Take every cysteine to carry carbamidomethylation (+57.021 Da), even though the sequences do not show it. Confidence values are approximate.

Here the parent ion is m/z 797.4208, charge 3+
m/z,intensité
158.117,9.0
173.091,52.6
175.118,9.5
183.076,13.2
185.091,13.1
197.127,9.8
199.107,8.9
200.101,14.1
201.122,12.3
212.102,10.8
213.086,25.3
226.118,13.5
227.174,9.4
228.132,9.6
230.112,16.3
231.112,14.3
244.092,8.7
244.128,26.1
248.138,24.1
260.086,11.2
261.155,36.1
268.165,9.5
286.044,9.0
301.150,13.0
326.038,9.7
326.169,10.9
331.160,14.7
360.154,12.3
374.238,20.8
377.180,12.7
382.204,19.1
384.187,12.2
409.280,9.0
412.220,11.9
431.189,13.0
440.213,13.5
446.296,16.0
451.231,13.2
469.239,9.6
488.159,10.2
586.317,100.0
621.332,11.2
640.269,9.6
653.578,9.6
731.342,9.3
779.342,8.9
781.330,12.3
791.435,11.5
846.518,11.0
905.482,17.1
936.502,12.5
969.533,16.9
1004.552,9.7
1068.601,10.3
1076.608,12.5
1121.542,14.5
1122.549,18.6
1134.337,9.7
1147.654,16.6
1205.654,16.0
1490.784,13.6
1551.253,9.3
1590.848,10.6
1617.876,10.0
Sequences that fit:
#1 TAAQTSAGIVGIDHVGINVPDLNK - probable
Mods: none | Precursor error: -8.2 ppm | Intensity explained: 35% | Bonds covered: 9 of 23 | Species: Flavobacterium johnsoniae | Residues the ladder does not order: T1-A2, Q4-V10, G11-D13, G16-V19, P20-D21, N23-K24
Explained peaks: 261.155: y2; 374.238: y3; 586.317: y5; 969.533: y9; 1068.601: y10; 1205.654: y11; 1490.784: y14; 173.091: b2; 244.128: b3; 226.118: b3-H2O; 301.150: AQT internal; 326.169: PDL internal; 440.213: PDLN internal

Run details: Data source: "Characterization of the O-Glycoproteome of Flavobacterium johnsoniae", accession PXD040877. The sample was taken from Flavobacterium johnsoniae UW101. Sample details: strain: UW101; material: soluble fraction; extract: SDS-PAGE gel bands, trypsin digest. The peptides result from digestion with trypsin. Source instrument: Orbitrap Fusion Lumos.